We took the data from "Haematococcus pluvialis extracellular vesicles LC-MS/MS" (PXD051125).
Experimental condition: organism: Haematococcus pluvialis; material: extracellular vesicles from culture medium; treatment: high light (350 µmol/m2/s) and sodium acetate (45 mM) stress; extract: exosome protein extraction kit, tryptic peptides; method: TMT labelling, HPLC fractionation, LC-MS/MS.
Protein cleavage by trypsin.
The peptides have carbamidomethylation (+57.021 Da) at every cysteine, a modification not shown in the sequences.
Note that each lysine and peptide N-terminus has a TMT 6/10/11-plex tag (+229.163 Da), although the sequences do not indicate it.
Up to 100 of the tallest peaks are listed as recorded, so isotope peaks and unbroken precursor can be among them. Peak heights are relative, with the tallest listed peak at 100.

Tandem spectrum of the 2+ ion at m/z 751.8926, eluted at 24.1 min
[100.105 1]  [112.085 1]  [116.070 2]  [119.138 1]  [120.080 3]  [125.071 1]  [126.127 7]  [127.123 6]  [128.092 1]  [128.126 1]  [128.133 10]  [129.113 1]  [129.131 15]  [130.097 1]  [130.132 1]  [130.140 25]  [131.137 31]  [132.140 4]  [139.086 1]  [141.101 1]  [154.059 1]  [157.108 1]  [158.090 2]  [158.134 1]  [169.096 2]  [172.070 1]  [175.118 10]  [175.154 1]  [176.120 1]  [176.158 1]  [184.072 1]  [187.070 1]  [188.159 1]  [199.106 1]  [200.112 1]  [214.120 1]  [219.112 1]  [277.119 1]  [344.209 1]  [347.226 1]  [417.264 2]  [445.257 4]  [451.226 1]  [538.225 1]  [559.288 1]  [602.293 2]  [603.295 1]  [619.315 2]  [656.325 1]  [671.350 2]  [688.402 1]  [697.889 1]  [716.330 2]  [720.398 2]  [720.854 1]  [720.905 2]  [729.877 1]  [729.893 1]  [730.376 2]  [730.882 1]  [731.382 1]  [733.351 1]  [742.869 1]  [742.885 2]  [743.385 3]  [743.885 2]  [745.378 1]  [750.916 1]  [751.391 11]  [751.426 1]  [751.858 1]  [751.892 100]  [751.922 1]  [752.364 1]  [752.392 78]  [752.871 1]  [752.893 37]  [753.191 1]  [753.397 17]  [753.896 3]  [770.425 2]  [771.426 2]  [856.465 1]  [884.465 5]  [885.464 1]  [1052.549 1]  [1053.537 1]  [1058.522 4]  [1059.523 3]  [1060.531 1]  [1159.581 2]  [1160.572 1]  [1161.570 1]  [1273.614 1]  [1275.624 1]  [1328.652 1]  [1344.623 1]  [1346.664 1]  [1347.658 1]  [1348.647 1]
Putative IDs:
- NTPEVNPAFER (confident, 99%)
PTMs: only the fixed ones
Formula: C63[13C]4H104N17[15N]O21
Calculated mass: 1501.7728 Da
Mass error: -1.4 ppm
Explained intensity: 88%
Backbone bonds with an ion: 7 of 10
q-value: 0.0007
Residues the ladder does not order: P3-E4, P7-A8, F9-E10
Explained peaks: Imm-R-NH3 = 112.085, Imm-F = 120.080, tag reporter = 126.127, tag reporter = 127.123, tag reporter = 128.126, tag reporter = 128.133, Imm-R = 129.113, tag reporter = 129.131, tag reporter = 130.132, tag reporter = 130.140, tag reporter = 131.137, tag reporter iso1 = 132.140, internal-PA-CO = 141.101, y1-H2O = 157.108, y1-NH3 = 158.090, internal-PA = 169.096, y1 = 175.118, y1 iso1 = 176.120, internal-TP = 199.106, internal-AF = 219.112, internal-FE = 277.119, b1 = 344.209, a2 = 417.264, b2 = 445.257, y3 = 451.226, y5-NH3 = 602.293, y5-NH3 iso1 = 603.295, y5 = 619.315, b4 = 671.350, y6-NH3 = 716.330, y6 = 733.351, prec-H2O++ = 742.885, prec-NH3++ = 743.385, prec-NH3++ iso1 = 743.885, prec++ = 751.892, prec++ iso1 = 752.392, prec++ iso2 = 752.893, prec++ iso3 = 753.397, b5 = 770.425, b5 iso1 = 771.426, a6 = 856.465, b6 = 884.465, b6 iso1 = 885.464, b8 = 1052.549, y9 = 1058.522, y9 iso1 = 1059.523, y9 iso2 = 1060.531, y10 = 1159.581, b10 = 1328.652